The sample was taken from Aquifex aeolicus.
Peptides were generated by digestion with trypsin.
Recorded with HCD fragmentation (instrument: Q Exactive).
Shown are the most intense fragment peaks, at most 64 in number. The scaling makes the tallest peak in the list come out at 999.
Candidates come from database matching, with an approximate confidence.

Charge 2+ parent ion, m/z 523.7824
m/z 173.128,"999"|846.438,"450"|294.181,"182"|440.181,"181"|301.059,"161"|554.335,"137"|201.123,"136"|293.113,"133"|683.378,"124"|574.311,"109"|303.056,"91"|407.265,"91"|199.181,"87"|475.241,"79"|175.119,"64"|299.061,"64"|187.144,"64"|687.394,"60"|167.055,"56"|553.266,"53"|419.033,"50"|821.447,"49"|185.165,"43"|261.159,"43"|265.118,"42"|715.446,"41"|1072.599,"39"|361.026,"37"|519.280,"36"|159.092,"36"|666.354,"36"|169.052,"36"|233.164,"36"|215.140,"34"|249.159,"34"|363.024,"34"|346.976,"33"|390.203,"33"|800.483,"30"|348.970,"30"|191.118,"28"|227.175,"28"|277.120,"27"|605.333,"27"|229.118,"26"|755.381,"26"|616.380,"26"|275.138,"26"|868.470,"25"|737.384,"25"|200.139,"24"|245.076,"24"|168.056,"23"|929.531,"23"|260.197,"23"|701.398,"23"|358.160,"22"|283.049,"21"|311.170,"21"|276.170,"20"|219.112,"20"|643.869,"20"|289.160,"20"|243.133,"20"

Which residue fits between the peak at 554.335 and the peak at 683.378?
Measured gap 129.043 versus residue mass 129.043: a match to glutamate (E).

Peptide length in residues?
It contains 8 residues.

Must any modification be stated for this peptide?
No modification to report.

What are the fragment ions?
a2 (173.128), y6 (846.438), y2 (294.181), int YEF (440.181), y4 (554.335), b2 (201.123), int YE (293.113), y5 (683.378), y3 (407.265), int LYEF (553.266), int FL (261.159), int YE-28 (265.118), y5-17 (666.354), int FL-28 (233.164), int EFL (390.203), int EF (277.120), y2-18 (276.170)

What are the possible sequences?
SLYEFLFK (firm)
Likely also present: LIEQGVELIVWNR (3+), giving y1 (175.119), b2 (227.175), y2 (289.160), y3 (475.241), y4 (574.311), y5 (687.394), y6 (800.483)